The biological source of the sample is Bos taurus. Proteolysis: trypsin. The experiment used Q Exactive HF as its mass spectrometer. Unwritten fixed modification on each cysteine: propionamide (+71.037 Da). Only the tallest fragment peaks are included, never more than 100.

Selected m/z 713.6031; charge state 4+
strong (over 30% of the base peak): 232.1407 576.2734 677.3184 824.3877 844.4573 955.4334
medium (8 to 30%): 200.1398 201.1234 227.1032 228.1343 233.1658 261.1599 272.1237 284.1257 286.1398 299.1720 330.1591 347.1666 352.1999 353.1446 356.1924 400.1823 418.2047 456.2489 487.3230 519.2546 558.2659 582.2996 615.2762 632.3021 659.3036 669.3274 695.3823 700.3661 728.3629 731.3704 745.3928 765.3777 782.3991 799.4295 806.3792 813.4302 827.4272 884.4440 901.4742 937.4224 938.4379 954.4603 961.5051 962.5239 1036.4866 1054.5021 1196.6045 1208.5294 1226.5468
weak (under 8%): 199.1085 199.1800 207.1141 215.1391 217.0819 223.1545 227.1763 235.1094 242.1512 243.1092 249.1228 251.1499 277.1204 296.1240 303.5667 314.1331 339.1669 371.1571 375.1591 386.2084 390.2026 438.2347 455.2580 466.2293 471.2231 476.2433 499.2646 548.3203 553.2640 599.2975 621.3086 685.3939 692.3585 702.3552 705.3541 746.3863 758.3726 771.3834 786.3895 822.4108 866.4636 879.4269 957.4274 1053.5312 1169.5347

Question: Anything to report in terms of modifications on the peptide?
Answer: No modification to report.

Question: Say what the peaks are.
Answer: y2 232.1407, y3 347.1666, y4 418.2047, y5 519.2546, y6 576.2734, y7 677.3184, y7 2+ 339.1669, y8 824.3877, y9 955.4334, y10 1054.5021, y11 1169.5347, y12 1226.5468, b2 261.1599, b3 390.2026, b5 632.3021, b6 745.3928, b7 844.4573, b8 901.4742, y6-H2O 558.2659, y7-H2O 659.3036, y7-H2O 2+ 330.1591, y8-H2O 806.3792, y9-H2O 937.4224, y10-H2O 1036.4866, y12-H2O 1208.5294, b5-NH3 615.2762, b6-NH3 728.3629, b7-NH3 827.4272, b8-NH3 884.4440, b11-H2O 1196.6045, a2 233.1658, int PE-CO 199.1085, int NI-CO 200.1398, int SI 201.1234, int ES 217.0819, int PE 227.1032, int NI 228.1343, int QL 242.1512, int NQ 243.1092, int FT 249.1228, int GDV 272.1237, int FE 277.1204, int GPE 284.1257, int IGD 286.1398, int PES-H2O 296.1240, int IAN 299.1720, int PES 314.1331, int NQL 356.1924, int GPES 371.1571, int NIGD 400.1823, int NQLV 455.2580

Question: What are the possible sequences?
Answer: LFENQLVGPESIANIGDVMFTGTADGR - 99%

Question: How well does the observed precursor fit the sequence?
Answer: Referenced to the computed m/z of 713.6037, the error is -0.9 ppm.

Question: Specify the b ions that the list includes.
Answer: b2, b3, b5, b6, b7 and b8.